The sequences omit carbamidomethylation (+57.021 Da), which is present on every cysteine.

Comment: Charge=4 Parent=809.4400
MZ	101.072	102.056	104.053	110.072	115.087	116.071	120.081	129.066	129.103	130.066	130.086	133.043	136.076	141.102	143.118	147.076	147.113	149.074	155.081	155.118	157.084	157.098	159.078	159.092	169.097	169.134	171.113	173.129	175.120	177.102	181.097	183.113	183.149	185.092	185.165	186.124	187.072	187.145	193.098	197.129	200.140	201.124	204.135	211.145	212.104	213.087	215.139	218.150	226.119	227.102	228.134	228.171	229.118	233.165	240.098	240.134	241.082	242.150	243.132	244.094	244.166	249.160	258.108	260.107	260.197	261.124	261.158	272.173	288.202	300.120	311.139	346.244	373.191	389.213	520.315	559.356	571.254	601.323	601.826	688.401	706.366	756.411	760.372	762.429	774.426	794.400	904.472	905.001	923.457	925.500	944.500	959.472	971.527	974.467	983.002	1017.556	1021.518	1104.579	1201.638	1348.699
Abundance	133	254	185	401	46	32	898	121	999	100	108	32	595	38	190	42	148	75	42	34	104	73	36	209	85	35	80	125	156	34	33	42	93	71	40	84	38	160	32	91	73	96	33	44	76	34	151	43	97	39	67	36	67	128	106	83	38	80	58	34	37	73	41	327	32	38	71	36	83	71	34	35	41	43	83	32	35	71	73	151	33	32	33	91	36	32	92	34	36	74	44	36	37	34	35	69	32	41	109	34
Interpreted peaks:
101.07 → immonium Q
102.06 → immonium E
104.05 → immonium M
120.08 → immonium F
129.10 → y(1)-H2O
130.09 → y(1)-NH3
147.11 → y(1)
200.14 → y(2)-H2O
201.12 → y(2)-NH3
218.15 → y(2)
260.11 → b(2)
300.12 → int(PSD)
346.24 → y(3)
373.19 → b(3)
559.36 → y(5)
601.32 → y(11)++
601.83 → y(11)++ isotope
688.40 → y(6)
706.37 → y(13)-H2O++
1017.56 → y(9)
1104.58 → y(10)
1201.64 → y(11)
Matches:
* MQIFVKTLTGKTITLEVEPSDTIENVKAK at M+1 [0.90]
Formula: C144H245N35O46S
Theoretical neutral mass: 3232.7629 Da
Matched intensity: 40%
Bonds covered: 10 of 28
Stretches of unproven order: M1-Q2, F4-E18, D21-I23, N25-V26

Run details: Origin (species): Homo sapiens. Nuclear protein extraction from stimulated PBMCs, tryptic digestion, LC-MS/MS on a Q Exactive high-resolution mass spectrometer. Recorded for this sample: material: peripheral blood mononuclear cells; treatment: inflammatory stimulation; extract: nuclear proteins; method: Q Exactive LC-MS/MS. Enzyme used for proteolysis: trypsin. The experiment used HCD for fragmentation.